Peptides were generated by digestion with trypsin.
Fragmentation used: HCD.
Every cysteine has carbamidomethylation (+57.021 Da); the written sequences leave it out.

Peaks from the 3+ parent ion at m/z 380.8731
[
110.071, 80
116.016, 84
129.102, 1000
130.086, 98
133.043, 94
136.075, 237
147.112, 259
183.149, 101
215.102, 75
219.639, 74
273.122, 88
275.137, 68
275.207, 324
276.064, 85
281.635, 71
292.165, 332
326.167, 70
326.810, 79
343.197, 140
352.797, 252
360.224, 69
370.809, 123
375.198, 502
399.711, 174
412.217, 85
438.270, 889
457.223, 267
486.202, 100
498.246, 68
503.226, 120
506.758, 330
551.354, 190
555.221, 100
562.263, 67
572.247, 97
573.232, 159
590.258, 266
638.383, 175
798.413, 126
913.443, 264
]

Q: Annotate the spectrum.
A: 129.102 (y1-H2O); 130.086 (y1-NH3); 133.043 (immonium C(cam)); 136.075 (immonium Y); 147.112 (y1); 215.102 (int. VD); 219.639 (y3++); 275.207 (y2); 276.064 (int. DC); 292.165 (int. YK); 326.167 (b3-NH3); 343.197 (b3); 375.198 (precursor-NH3+++); 399.711 (y6++); 438.270 (y3); 457.223 (y7++); 486.202 (b4-NH3); 498.246 (y8-NH3++); 503.226 (b4); 506.758 (y8++); 551.354 (y4); 562.263 (a5); 572.247 (b5-H2O); 573.232 (b5-NH3); 590.258 (b5); 638.383 (y5); 798.413 (y6); 913.443 (y7)

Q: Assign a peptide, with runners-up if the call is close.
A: KVDCSIYKK (confidence 99%)

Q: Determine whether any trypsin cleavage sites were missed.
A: Missed sites: 2, after K1 and K8.

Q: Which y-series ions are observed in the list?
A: y1, y2, y3, y4, y5, y6, y7 and y8.

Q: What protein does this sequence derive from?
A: Serine protease inhibitor Kazal-type 7 (SPINK7, P58062), residues 29 to 37.

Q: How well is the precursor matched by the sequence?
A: The theoretical value, m/z 380.8742, yields a relative error of -3.0 ppm.